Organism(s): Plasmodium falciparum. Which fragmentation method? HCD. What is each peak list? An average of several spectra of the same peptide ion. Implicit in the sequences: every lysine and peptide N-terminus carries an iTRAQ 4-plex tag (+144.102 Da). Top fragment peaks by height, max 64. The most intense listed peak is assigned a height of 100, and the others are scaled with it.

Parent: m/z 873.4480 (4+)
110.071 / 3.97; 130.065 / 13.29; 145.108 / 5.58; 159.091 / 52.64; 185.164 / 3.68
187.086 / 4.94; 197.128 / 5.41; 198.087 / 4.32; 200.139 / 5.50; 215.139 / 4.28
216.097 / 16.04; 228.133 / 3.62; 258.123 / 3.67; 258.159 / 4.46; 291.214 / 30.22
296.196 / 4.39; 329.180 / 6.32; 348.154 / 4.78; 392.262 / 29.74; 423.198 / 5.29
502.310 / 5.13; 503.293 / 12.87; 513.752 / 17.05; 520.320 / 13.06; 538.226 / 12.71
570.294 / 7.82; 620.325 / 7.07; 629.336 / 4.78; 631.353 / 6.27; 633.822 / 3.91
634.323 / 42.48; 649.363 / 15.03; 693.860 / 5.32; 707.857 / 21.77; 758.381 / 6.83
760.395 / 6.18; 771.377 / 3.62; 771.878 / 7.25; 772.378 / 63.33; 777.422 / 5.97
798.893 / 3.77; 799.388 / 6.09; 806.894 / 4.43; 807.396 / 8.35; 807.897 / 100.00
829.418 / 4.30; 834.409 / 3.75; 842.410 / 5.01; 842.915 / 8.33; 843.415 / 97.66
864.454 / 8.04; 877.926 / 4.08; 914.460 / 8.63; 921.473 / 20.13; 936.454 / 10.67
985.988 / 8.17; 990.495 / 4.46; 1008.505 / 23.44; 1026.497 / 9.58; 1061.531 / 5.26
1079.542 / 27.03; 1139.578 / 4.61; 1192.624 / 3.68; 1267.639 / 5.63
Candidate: YDDKTDLQFEAAWVITNIASGSQEQTK, very strong, 99%
Molecular formula: C146[13C]9H240N37[15N]3O51 | Theoretical neutral mass: 3489.7629 Da | Share of listed intensity explained: 87% | Stretches of unproven order: Y1-D2, K4-D6, I15-N17
Peak assignments:
145.108  whole tag
159.091  imm. W
197.128  internal-IT-H2O
198.087  internal-TN-H2O
200.139  internal-NI-CO
215.139  internal-IT
216.097  internal-TN
228.133  internal-NI
258.123  internal-AW
291.214  y1
329.180  internal-ITN
348.154  internal-FEA
392.262  y2
423.198  b2
502.310  y3-H2O
503.293  y3-NH3
513.752  b6 2+
520.320  y3
538.226  b3
570.294  b7 2+
631.353  y4-H2O
634.323  b8 2+
649.363  y4
707.857  b9 2+
760.395  y5-NH3
772.378  b10 2+
777.422  y5
798.893  b11-H2O 2+
799.388  b11-NH3 2+
807.897  b11 2+
834.409  b12-H2O 2+
843.415  b12 2+
864.454  y6
921.473  y7
936.454  b13 2+
985.988  b14 2+
990.495  y8-H2O
1008.505  y8
1026.497  b6
1061.531  y9-H2O
1079.542  y9
1139.578  b7
1192.624  y10
1267.639  b8